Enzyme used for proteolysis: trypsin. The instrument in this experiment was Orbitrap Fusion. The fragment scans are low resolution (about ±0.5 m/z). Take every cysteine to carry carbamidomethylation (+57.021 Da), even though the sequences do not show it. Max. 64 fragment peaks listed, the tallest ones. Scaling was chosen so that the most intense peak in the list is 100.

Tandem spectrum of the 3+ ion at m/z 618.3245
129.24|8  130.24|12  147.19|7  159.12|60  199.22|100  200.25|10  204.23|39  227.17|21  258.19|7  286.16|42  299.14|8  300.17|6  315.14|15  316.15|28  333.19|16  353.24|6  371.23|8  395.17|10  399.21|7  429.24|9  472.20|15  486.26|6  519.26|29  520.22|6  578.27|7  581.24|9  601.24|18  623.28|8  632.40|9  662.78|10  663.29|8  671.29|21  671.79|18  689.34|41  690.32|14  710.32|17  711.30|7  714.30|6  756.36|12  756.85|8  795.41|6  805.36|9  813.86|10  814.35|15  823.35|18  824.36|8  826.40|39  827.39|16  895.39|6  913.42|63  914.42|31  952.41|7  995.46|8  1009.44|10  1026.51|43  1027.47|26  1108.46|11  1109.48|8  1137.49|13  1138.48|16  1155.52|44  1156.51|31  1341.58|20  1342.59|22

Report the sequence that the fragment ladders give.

The precursor ion (m/z 618.3245, charge 3+) has a neutral mass of 1851.952 Da.

From the C-terminus, the y series, with water plus one proton (19.018) as its origin:
y1 147.19: +128.17 = K/Q
y2 204.23: +57.04 = G
y3 333.19: +128.96 = E
y4 519.26: +186.07 = W
y5 632.40: +113.14 = L/I
y6 689.34: +56.94 = G
y7 826.40: +137.06 = H
y8 913.42: +87.02 = S
y9 1026.51: +113.09 = L/I
y10 1155.52: +129.01 = E
y11 1341.58: +186.06 = W
Taking the last y ion from MH+ leaves 511.38 = a gap, not read here

For the b series, read from the N-terminus and start from a proton (1.007):
b2 227.17: +226.16 = possibly E + P, or L/I + L/I (order not shown)
b4 399.21: +172.04 = possibly A + T, or D + G (order not shown)

b 399.21 plus y 1341.58 differs from the neutral mass plus two protons by 113.18 = L/I

Combined: [226.16][172.04]LWELSHGLWEG(K/Q). These steps give only the mass of each gap. Read L as L or I.

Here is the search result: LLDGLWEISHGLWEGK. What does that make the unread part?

LL accounts for the 226.16 gap (calc. 226.168).
DG accounts for the 172.04 gap (calc. 172.048).
The whole peptide comes to 1851.952 Da, against 1851.952 measured.

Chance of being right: 0.99
Peak assignments: y1 = 147.19, immonium W = 159.12, a2 = 199.22, y2 = 204.23, b2 = 227.17, y3-H2O = 315.14, y3-NH3 = 316.15, y3 = 333.19, a4 = 371.23, b4 = 399.21, y4 = 519.26, y4 M+1 = 520.22, y10 2+ = 578.27, y5 = 632.40, y11-NH3 2+ or y11-H2O 2+ = 662.78, y11 2+ = 671.79, y6 = 689.34, y6 M+1 = 690.32, y13 2+ = 756.36, y14-NH3 2+ or y14-H2O 2+ = 805.36, y14 2+ = 814.35, y7 = 826.40, y8-H2O = 895.39, y8 = 913.42, y8 M+1 = 914.42, y9-NH3 or b9-H2O = 1009.44, y9 = 1026.51, y10 = 1155.52, y10 M+1 = 1156.51, y11 = 1341.58